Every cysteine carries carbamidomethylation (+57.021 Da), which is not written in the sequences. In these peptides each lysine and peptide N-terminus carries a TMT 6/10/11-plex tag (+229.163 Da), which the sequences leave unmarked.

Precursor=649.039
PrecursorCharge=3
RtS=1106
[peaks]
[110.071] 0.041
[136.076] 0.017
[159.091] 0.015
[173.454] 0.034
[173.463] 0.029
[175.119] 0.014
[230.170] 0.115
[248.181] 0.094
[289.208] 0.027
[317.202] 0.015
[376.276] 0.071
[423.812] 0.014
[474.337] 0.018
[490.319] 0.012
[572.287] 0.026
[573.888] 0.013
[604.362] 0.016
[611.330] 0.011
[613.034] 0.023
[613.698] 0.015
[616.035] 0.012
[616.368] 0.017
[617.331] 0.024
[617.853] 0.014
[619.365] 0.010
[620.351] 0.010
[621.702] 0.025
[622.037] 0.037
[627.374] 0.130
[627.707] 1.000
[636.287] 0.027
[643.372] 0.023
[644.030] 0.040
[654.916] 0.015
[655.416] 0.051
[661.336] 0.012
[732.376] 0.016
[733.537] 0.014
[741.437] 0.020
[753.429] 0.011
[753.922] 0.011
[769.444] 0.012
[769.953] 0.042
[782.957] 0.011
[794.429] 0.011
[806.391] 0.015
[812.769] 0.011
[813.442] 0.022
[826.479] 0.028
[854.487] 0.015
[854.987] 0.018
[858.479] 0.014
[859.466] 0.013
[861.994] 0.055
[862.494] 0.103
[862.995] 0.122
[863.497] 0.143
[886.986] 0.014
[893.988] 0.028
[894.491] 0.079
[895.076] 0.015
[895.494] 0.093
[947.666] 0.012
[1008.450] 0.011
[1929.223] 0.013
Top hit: SM[Oxidation]GDYAQTLKK (90%)
PTMs: oxidation on M2; Chemical formula: C77[13C]12H148N17[15N]3O25S; Theoretical neutral mass: 1944.0959 Da; Share of listed intensity explained: 48%; Backbone bonds with an ion: 8 of 10; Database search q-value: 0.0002; Source protein: Transmembrane protein 209 (TMEM209, Q96SK2); Species: Homo sapiens; Neutral mass: 1944.095 Da; Residues whose order the peaks leave open: G3-D4, A6-Q7
Fragment ions: [(136.076, "Imm-Y"), (230.170, "intact tag"), (289.208, "a1"), (317.202, "b1"), (376.276, "y1"), (423.812, "y3(2+)"), (474.337, "y4(2+)"), (572.287, "b4-CH4SO"), (573.888, "y6(2+)"), (627.707, "parent-CH4SO(3+)"), (636.287, "b4"), (655.416, "y7(2+)"), (733.537, "y2"), (741.437, "y9(2+)"), (806.391, "b6-CH4SO"), (947.666, "y4")]

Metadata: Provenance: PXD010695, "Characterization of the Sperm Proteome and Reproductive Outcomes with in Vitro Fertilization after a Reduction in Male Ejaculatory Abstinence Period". The sample originates from Homo sapiens. The sample was digested using trypsin. Which instrument and fragmentation? Orbitrap Fusion and HCD.